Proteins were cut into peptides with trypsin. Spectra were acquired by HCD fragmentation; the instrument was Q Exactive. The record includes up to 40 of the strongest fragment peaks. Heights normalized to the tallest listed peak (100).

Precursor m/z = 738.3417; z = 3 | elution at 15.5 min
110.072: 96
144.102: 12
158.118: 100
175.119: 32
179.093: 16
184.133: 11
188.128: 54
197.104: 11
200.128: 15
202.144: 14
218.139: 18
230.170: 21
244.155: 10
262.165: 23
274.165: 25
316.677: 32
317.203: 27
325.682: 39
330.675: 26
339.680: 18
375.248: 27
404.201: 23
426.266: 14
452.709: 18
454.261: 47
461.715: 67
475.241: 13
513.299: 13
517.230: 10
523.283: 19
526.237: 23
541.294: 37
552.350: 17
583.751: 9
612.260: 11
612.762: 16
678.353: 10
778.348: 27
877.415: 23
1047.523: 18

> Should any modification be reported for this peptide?
Modified: yes (a TMT 6/10/11-plex tag on the N-terminus).

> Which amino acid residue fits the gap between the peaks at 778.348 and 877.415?
The gap equals 99.067 and corresponds to valine (V), which has a residue mass of 99.068.

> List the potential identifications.
[TMT6plex]-SHSHEDEDGIVSSEYHR
Assignment confidence: near certain

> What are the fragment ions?
immonium H 110.072 | b6++ 461.715 | b2 454.261 | b3 541.294 | y1 175.119 | b1 317.203 | y6 778.348 | b4-H2O++ 330.675 | b5++ 404.201 | b7++ 526.237 | y7 877.415 | intact tag 230.170 | b3-H2O 523.283 | b6-H2O++ 452.709 | b4++ 339.680 | y9 1047.523 | b9++ M+1 612.762 | a2 426.266 | a3 513.299 | y3 475.241 | b9++ 612.260 | b4 678.353 | b7-H2O++ 517.230 | b8++ 583.751

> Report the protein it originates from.
Histidine rich calcium binding protein (Hrc, G5E8J6), residues 139 to 155.

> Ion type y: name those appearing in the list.
y1, y3, y6, y7 and y9.

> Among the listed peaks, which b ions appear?
b1, b2, b3, b4, b5, b6, b7, b8 and b9.